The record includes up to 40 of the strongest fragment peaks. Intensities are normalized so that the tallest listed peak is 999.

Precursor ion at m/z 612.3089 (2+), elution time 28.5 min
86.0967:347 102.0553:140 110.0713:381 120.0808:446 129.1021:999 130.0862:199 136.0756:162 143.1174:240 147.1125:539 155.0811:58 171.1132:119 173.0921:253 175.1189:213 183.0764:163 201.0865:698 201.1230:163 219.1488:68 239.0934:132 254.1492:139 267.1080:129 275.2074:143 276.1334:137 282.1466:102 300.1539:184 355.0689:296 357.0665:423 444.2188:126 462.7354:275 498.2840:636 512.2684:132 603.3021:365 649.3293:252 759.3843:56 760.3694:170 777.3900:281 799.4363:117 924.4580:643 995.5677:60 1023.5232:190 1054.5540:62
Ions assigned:
147.1125	y1 +K
275.2074	y2 +K
649.3293	y5 +C(cam)DV
777.3900	y6 +Q
924.4580	y7 +F
462.7354	y7^2
1023.5232	y8 +V
512.2684	y8^2
201.0865	b2 +EA
300.1539	b3 +V
129.1021	y1-H2O
130.0862	y1-NH3
759.3843	y6-H2O
760.3694	y6-NH3
183.0764	b2-H2O
282.1466	b3-H2O
102.0553	a1
173.0921	a2
603.3021	parent-H2O^2
143.1174	internal-AV-CO
171.1132	internal-AV
276.1334	internal-FQ
120.0808	imm F
First choice: EAVFQC(cam)DVKK - 99%
Mods: carbamidomethylation on C6
Chemical formula: C53H86N14O17S
Monoisotopic mass: 1222.6016 Da
Precursor mass error: +1.3 ppm
Cleavages seen: 6 of 9
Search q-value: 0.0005
Neutral mass: 1222.603 Da

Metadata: The digest was prepared with trypsin.